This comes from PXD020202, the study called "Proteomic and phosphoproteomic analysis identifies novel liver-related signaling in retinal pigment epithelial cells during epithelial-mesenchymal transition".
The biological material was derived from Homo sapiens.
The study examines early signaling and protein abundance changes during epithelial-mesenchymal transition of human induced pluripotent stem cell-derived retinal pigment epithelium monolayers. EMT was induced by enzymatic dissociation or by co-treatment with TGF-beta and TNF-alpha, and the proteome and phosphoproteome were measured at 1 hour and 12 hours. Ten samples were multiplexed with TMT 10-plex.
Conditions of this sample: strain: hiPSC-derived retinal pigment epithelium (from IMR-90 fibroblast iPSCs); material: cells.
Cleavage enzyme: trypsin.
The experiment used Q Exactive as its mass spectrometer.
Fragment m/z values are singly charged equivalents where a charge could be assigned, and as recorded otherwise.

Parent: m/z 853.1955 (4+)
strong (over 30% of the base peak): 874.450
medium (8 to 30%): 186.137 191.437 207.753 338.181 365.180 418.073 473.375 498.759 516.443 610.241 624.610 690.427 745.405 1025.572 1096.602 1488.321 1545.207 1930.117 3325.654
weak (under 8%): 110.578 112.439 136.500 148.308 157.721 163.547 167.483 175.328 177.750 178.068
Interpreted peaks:
1025.572: y9+
1096.602: y10+ +A
745.405: b4+
874.450: b5+ +E
ID: (tmt)-ITWDELAASGLPSC(cam)DAAVNLAGENILNPLR, uncertain, 60%; alternatively something else, uncertain, 40%